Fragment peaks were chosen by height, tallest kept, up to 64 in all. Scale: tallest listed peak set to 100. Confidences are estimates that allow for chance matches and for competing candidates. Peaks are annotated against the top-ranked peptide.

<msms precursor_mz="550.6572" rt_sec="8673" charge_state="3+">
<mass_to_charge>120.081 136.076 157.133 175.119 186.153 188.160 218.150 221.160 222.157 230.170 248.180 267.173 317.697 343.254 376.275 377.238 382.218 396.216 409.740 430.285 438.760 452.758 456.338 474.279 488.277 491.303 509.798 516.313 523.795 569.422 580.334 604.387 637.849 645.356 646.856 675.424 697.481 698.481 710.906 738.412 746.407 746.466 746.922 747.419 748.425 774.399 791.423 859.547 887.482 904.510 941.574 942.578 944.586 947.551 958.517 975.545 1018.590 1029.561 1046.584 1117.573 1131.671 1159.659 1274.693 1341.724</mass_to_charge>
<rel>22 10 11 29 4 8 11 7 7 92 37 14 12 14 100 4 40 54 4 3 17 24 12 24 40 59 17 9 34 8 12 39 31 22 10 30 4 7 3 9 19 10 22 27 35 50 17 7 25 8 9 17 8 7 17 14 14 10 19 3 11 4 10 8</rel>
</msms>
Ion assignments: y1 = 376.275; y2 = 491.303; y3 = 604.387; y4 = 675.424; y5 = 746.466; y6 = 859.547; b1 = 377.238; b2++ = 267.173; b4 = 791.423; b4++ = 396.216; b5 = 904.510; b5++ = 452.758; b6 = 975.545; b6++ = 488.277; b7 = 1046.584; b7++ = 523.795; b8 = 1159.659; b8++ = 580.334; b9 = 1274.693; b9++ = 637.849; y2-NH3 = 474.279; b2-NH3 = 516.313; b3-NH3 = 645.356; b4-NH3 = 774.399; b5-NH3 = 887.482; b6-NH3 = 958.517; b7-NH3 = 1029.561; a6 = 947.551; a7 = 1018.590; a8 = 1131.671; immonium F = 120.081; intact tag = 230.170
Top candidate: (tmt)-FREELAALDK(tmt)
Confidence: high, 99%
Modifications: a TMT 6/10/11-plex tag on the N-terminus and a TMT 6/10/11-plex tag on K10
Elemental formula: C69[13C]8H126N16[15N]2O21
Error: -3.4 ppm
Matched intensity: 66%
Source protein: Polyunsaturated fatty acid lipoxygenase ALOX15 (ALOX15, P16050)
Protein positions: 626-635
Taxon: Homo sapiens
Measured neutral mass: 1648.950 Da
Order taken from the database: none

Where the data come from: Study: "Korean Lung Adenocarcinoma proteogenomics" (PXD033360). The sample comes from Homo sapiens. Sample conditions: material: lung tissue; clinical group: never-smoker lung adenocarcinoma without EGFR or ALK alteration; extract: tryptic peptides, high-pH reversed-phase fraction, global proteome; fraction: 18. Proteins were proteolysed with trypsin. Spectra were recorded on Q Exactive using HCD fragmentation.